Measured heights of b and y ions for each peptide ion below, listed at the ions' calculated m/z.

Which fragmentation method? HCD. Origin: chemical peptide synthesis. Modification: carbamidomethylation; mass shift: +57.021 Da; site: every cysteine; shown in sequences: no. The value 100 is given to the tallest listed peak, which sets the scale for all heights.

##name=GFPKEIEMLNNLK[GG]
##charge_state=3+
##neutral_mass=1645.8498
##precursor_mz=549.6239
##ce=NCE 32
质荷比 | 相对强度 (%) | 归属
:-: | :-: | :-:
205.097 | 19 | b2
261.156 | 100 | y1
301.666 | 1 | y4²⁺
358.208 | 2 | y5²⁺
374.240 | 42 | y2
401.211 | 2 | b7²⁺
423.729 | 1 | y6²⁺
430.245 | 1 | b4
488.283 | 23 | y3
559.287 | 11 | b5
580.294 | 2 | b10²⁺
602.326 | 23 | y4
637.316 | 4 | b11²⁺
672.372 | 14 | b6
715.410 | 14 | y5
721.887 | 19 | y11²⁺
801.414 | 46 | b7
846.450 | 8 | y6
932.455 | 34 | b8
975.493 | 3 | y7
1045.539 | 8 | b9
1159.582 | 2 | b10
1217.620 | 2 | y9
1273.625 | 1 | b11
//

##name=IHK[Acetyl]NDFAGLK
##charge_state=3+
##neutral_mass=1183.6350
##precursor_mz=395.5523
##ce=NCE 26
质荷比 | 相对强度 (%) | 归属
:-: | :-: | :-:
147.113 | 46 | y1
194.631 | 3 | y4²⁺
251.150 | 18 | b2
260.197 | 13 | y2
268.153 | 7 | b4²⁺
317.218 | 61 | y3
325.666 | 37 | b5²⁺
388.255 | 100 | y4
421.256 | 14 | b3
535.324 | 33 | y5
650.326 | 62 | b5
797.394 | 12 | b6
//

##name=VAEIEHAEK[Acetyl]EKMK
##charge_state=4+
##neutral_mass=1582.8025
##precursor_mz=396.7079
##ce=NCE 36
质荷比 | 相对强度 (%) | 归属
:-: | :-: | :-:
147.113 | 68 | y1
171.113 | 27 | b2
278.153 | 65 | y2
300.155 | 37 | b3
406.248 | 43 | y3
440.214 | 5 | b8²⁺
453.242 | 6 | y7²⁺
521.771 | 93 | y8²⁺
535.291 | 26 | y4
586.292 | 17 | y9²⁺
642.834 | 5 | y10²⁺
705.396 | 41 | y5
707.356 | 5 | y11²⁺
750.378 | 14 | b7
834.439 | 43 | y6
879.421 | 28 | b8
905.476 | 100 | y7
1042.535 | 23 | y8
//

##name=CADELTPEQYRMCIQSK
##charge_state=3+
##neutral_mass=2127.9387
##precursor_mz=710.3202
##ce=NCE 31
质荷比 | 相对强度 (%) | 归属
:-: | :-: | :-:
147.113 | 19 | y1
232.075 | 44 | b2
234.145 | 27 | y2
347.102 | 44 | b3
362.203 | 9 | y3
476.145 | 18 | b4
589.229 | 3 | b5
607.294 | 9 | y9²⁺
720.342 | 100 | y11²⁺
770.866 | 65 | y12²⁺
827.408 | 27 | y13²⁺
891.929 | 20 | y14²⁺
922.460 | 7 | y7
949.443 | 46 | y15²⁺
984.961 | 4 | y16²⁺
1085.523 | 7 | y8
1213.582 | 4 | y9
1439.677 | 20 | y11
//

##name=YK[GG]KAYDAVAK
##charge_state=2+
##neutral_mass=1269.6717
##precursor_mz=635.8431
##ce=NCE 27
质荷比 | 相对强度 (%) | 归属
:-: | :-: | :-:
147.113 | 16 | y1
218.150 | 45 | y2
388.255 | 28 | y4
406.208 | 35 | b2
477.738 | 8 | b7²⁺
554.311 | 35 | y9²⁺
562.790 | 10 | b9²⁺
666.346 | 15 | y6
737.383 | 39 | y7
865.478 | 100 | y8
883.431 | 24 | b6
954.468 | 13 | b7
1053.536 | 45 | b8
1124.573 | 19 | b9
//